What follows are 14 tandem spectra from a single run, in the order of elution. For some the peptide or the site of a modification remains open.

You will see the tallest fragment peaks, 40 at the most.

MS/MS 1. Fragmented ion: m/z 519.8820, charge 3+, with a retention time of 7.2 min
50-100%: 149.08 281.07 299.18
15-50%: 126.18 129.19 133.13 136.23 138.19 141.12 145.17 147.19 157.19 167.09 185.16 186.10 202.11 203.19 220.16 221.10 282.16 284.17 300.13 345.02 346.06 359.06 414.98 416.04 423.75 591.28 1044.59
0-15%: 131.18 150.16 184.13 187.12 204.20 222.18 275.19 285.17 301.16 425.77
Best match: SGSNAPSGGDHHFSSN
Assignment confidence: probable, 90%
Lower-ranked matches: none found
Modifications: none
Cleavages seen: 6 of 15
Observed mass: 1556.624 Da
Interpreted peaks: y1 at 133.13, b2 at 145.17, y2-H2O at 202.11, y2 at 220.16, b4 at 346.06, y5 at 591.28, y10 at 1044.59

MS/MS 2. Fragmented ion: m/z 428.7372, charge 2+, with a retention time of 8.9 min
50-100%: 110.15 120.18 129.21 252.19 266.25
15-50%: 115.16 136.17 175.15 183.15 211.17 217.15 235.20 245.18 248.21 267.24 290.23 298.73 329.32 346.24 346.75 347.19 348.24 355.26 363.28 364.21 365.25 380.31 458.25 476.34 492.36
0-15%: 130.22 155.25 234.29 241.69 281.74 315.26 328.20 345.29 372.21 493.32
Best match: LNHKPFT
Assignment confidence: secure, 99%
Lower-ranked matches: none found
Modifications: none
Cleavages seen: 5 of 6
Observed mass: 855.460 Da
Interpreted peaks: H immonium at 110.15, b2-NH3 at 211.17, y2 at 267.24, y5^2+ at 315.26, y3-H2O at 346.24, b3-H2O or y3-NH3 at 347.19, y3 at 364.21, b3 at 365.25, y6^2+ at 372.21, b4-NH3 at 476.34, y4 at 492.36

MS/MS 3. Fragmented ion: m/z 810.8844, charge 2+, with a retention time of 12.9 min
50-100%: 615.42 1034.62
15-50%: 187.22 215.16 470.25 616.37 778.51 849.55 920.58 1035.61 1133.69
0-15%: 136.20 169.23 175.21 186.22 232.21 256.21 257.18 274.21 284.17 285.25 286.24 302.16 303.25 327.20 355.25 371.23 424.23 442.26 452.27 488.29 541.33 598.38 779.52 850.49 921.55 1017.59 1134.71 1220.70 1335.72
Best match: VDAN(deam)SVNAAYPSQAGR
Assignment confidence: secure, 98%
Lower-ranked matches: none found
Modifications: deamidation on N4
Cleavages seen: 12 of 15
Observed mass: 1619.754 Da
Interpreted peaks: Y immonium at 136.20, y1 at 175.21, a2 at 187.22, b2 at 215.16, y2 at 232.21, b3 at 286.24, y3 at 303.25, b5-H2O at 470.25, b5 at 488.29, y6-NH3 at 598.38, y6 at 615.42, y6 isotope at 616.37, y7 at 778.51, y7 isotope at 779.52, y8 at 849.55, y8 isotope at 850.49, y9 at 920.58, y9 isotope at 921.55, y10-NH3 at 1017.59, y10 at 1034.62, y10 isotope at 1035.61, y11 at 1133.69, y11 isotope at 1134.71, y12 at 1220.70, y13 at 1335.72

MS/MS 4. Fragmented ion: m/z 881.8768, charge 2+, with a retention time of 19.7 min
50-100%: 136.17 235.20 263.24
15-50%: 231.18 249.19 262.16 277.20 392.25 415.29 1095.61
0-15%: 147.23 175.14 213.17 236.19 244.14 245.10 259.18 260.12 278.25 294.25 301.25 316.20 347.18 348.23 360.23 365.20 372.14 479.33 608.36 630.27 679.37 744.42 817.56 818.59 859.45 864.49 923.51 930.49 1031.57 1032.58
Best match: YVEFETADEAENAM(ox)K
Assignment confidence: secure, 99%
Lower-ranked matches: none found
Modifications: oxidation on M14
Cleavages seen: 10 of 14
Observed mass: 1761.739 Da
Interpreted peaks: y1 at 147.23, a2 at 235.20, b2 at 263.24, y2-NH3 at 277.20, y2 at 294.25, y3-H2O at 347.18, y3 at 365.20, b3 at 392.25, y4 at 479.33, y5 at 608.36, y6 at 679.37, y8 at 923.51, y10 at 1095.61

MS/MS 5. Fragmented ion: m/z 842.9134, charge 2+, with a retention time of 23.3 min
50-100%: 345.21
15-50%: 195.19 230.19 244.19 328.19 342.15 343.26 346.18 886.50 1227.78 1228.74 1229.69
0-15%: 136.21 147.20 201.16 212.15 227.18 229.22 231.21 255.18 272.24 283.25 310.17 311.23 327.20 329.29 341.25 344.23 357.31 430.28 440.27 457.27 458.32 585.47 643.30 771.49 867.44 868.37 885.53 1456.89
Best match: TQDLPEDWDKNPVK
Assignment confidence: secure, 99%
Lower-ranked matches: none found
Modifications: none
Cleavages seen: 8 of 13
Observed mass: 1683.812 Da
Interpreted peaks: y1 at 147.20, b2-H2O at 212.15, y2-NH3 at 229.22, b2 at 230.19, b3-H2O at 327.20, b3-NH3 at 328.19, y3 at 343.26, b3 at 345.21, a4 at 430.28, b4-H2O at 440.27, y4 at 457.27, b4 at 458.32, y5 at 585.47, a7 at 771.49, y7 at 886.50, y10 at 1227.78, b10 at 1228.74, b10 isotope at 1229.69

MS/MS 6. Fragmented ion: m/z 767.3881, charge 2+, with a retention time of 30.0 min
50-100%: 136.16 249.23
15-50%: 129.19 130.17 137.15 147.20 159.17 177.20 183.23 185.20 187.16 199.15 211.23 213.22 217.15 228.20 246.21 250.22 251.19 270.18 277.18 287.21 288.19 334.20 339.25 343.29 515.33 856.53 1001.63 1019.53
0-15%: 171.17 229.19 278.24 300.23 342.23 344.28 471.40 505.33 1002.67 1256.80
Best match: INNYLHTYPLQSA
Assignment confidence: secure, 99%
Lower-ranked matches: none found
Modifications: none
Cleavages seen: 6 of 12
Observed mass: 1532.762 Da
Interpreted peaks: Y immonium at 136.16, y2-H2O at 159.17, y2 at 177.20, b2-NH3 at 211.23, b2 at 228.20, y3-H2O at 287.21, b3 at 342.23, b4 at 505.33, y5 at 515.33, b7 at 856.53, b8-H2O at 1001.63, b8 at 1019.53

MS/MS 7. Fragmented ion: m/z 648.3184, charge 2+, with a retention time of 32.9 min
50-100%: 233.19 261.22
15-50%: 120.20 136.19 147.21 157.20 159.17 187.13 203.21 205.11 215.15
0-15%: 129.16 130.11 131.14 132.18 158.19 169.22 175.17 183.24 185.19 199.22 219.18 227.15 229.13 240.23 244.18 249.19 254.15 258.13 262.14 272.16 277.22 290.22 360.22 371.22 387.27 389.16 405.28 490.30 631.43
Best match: TMGDIQEFINK
Assignment confidence: secure, 99%
Lower-ranked matches: none found
Modifications: none
Cleavages seen: 5 of 10
Observed mass: 1294.622 Da
Interpreted peaks: F immonium at 120.20, y1-H2O at 129.16, y1 at 147.21, a2 at 205.11, b2-H2O at 215.15, b2 at 233.19, y2-NH3 at 244.18, y2 at 261.22, b3-H2O at 272.16, b3 at 290.22, b4-H2O at 387.27, b4 at 405.28

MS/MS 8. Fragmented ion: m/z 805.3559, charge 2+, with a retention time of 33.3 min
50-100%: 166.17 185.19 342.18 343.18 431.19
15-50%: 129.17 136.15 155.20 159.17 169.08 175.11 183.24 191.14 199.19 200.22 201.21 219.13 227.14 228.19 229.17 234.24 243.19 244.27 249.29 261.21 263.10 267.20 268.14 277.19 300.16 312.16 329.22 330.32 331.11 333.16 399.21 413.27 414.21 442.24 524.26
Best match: PEDVTMANAGEVETF
Assignment confidence: uncertain, 40%
Lower-ranked matches: none found
Observed mass: 1608.697 Da
Interpreted peaks: y1 at 166.17, a2 at 199.19, b2 at 227.14, y2 at 267.20, b3 at 342.18, b5-H2O at 524.26

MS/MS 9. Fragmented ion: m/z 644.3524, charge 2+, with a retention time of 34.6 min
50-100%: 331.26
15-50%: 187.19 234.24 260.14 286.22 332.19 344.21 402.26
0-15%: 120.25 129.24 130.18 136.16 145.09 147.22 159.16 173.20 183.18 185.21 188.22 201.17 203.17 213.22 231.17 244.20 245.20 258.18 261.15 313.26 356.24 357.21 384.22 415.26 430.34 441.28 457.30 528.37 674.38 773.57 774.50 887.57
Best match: SGDAAIVMLVPSK
Assignment confidence: secure, 99%
Lower-ranked matches: none found
Modifications: none
Cleavages seen: 8 of 12
Observed mass: 1286.690 Da
Interpreted peaks: y1-H2O at 129.24, b2 at 145.09, y1 at 147.22, y2 at 234.24, b3 at 260.14, y3-H2O or b4-H2O at 313.26, y3 or b4 at 331.26, b5-H2O at 384.22, b5 at 402.26, y4 at 430.34, y6 at 674.38, y7 at 773.57

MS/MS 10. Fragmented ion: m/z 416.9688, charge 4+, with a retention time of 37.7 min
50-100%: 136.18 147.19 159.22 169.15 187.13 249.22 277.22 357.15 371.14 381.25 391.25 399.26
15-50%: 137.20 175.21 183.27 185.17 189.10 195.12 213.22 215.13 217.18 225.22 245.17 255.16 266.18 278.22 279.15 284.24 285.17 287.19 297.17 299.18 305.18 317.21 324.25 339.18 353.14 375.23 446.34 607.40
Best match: IYNPVADVWHSVHK
Assignment confidence: uncertain, 55%
Lower-ranked matches: none found
Observed mass: 1663.846 Da
Interpreted peaks: Y immonium at 136.18, y1 at 147.19, W immonium at 159.22, a2 at 249.22, b2 at 277.22, y2 at 284.24, b3 at 391.25, y5 at 607.40

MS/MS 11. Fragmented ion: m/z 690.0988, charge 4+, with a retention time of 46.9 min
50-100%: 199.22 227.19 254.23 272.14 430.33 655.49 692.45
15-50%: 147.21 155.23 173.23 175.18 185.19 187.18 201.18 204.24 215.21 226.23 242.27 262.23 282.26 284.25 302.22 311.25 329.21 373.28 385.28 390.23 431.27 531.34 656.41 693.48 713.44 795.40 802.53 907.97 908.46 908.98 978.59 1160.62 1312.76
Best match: DSSLQISVIPEYLGNDSHFPKPADK
Assignment confidence: probable, 90%
Lower-ranked matches: none found
Modifications: none
Cleavages seen: 8 of 24
Observed mass: 2756.366 Da
Interpreted peaks: y1 at 147.21, a2 at 175.18, b2-H2O at 185.19, y2 at 262.23, b3-H2O at 272.14, b4-H2O at 385.28, y4 at 430.33, y4 isotope at 431.27, b5 at 531.34, y6 at 655.49, y6 isotope at 656.41, y13^2+ or b7-H2O at 713.44, y7 at 802.53, y16^2+ at 907.97, b18^2+ at 978.59, y12 at 1312.76

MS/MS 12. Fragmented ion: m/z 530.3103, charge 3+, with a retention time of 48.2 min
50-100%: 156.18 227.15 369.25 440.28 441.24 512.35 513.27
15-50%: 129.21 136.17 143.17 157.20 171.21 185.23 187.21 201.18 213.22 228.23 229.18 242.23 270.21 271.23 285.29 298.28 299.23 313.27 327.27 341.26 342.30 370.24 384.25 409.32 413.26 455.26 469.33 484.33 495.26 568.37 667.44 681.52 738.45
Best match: VGLALGGLVAAGGIAAAAH
Assignment confidence: secure, 99%
Lower-ranked matches: none found
Modifications: none
Cleavages seen: 10 of 18
Observed mass: 1587.909 Da
Interpreted peaks: a2 at 129.21, y1 at 156.18, b4^2+ at 171.21, y2 at 227.15, a3 at 242.23, b3 at 270.21, y3 at 298.28, b4 at 341.26, y4 at 369.25, y5 at 440.28, b7 or y14^2+ at 568.37, y8 at 667.44, b8 at 681.52, y9 at 738.45

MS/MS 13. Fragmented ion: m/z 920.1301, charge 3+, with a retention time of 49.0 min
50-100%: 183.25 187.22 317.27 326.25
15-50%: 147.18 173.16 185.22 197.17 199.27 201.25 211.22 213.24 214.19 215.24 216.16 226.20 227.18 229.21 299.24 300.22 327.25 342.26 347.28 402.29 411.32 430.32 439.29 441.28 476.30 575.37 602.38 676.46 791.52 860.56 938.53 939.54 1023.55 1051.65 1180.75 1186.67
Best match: TSQIVTESHSGGPPTVELFDTVESLK
Assignment confidence: probable, 90%
Lower-ranked matches: none found
Modifications: none
Cleavages seen: 11 of 25
Observed mass: 2757.368 Da
Interpreted peaks: y1 at 147.18, b3-H2O at 299.24, b3 at 317.27, y3 at 347.28, a4 at 402.29, b4 at 430.32, y4 at 476.30, y5 at 575.37, a6 at 602.38, y6 at 676.46, y7 at 791.52, y8 at 938.53, y8 isotope at 939.54, y9 at 1051.65, y10 at 1180.75

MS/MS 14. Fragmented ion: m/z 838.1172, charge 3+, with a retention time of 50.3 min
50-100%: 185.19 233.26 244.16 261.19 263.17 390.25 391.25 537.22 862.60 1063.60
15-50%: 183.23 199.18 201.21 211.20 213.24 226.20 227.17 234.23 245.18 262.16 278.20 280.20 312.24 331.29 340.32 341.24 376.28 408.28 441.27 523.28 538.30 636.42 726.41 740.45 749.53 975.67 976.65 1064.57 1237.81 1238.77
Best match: LLLHNSALLFDIVPDLDEYSPK
Assignment confidence: probable, 90%
Lower-ranked matches: none found
Modifications: none
Cleavages seen: 8 of 21
Observed mass: 2511.330 Da
Interpreted peaks: a2 at 199.18, y2-H2O at 226.20, y2 at 244.16, y5^2+ or a3 at 312.24, y3 at 331.29, b3 at 340.32, b7 at 749.53, b8 at 862.60, b9 at 975.67, y9 at 1063.60, y9 isotope at 1064.57, b11 at 1237.81

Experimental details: The biological material was derived from Apis mellifera. The study maps the cell surface proteome (surfaceome) of honey bee hemocytes to catalogue proteins that mediate immune cell interactions. Hemocytes were shaved with trypsin to release surface peptides, which were analysed by shotgun proteomics alongside transcriptomics. The sample: material: hemocytes; extract: cell-surface tryptic shaving peptides. Proteolysis was carried out with trypsin. Which instrument and fragmentation? Orbitrap Exploris 240 and HCD. Expect fragment mass errors of up to 0.5 m/z.